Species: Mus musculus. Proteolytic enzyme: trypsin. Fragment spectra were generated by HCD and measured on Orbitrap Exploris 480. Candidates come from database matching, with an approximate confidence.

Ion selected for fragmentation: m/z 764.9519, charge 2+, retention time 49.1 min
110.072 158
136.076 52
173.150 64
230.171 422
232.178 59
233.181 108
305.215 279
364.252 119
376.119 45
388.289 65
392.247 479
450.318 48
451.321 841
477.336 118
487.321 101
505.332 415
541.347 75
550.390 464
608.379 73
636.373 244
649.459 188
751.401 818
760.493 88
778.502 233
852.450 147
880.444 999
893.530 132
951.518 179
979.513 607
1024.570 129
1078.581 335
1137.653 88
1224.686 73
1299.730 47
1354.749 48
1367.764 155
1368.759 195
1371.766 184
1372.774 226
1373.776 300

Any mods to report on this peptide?
Affirmative: a TMTpro tag on the N-terminus and a TMTpro tag on K8.

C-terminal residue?
K, that is, lysine.

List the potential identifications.
[TMTpro]-SLMDEVVK[TMTpro], 99%

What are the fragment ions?
305.215 = tag ion; 364.252 = a1; 376.119 = internal-MDE; 392.247 = b1; 451.321 = y1; 477.336 = a2; 487.321 = b2-H2O; 505.332 = b2; 550.390 = y2; 608.379 = a3; 636.373 = b3; 649.459 = y3; 751.401 = b4; 760.493 = y4-H2O; 778.502 = y4; 852.450 = a5; 880.444 = b5; 893.530 = y5; 951.518 = a6; 979.513 = b6; 1024.570 = y6; 1078.581 = b7; 1137.653 = y7

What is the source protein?
Phosphoglycerate kinase 1 (Pgk1, P09411), residues 354 to 361.

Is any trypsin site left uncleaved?
There are none.

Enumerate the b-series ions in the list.
b1, b2, b3, b4, b5, b6 and b7.

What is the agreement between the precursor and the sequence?
By calculation the m/z is 764.9487, which means an error of +4.2 ppm.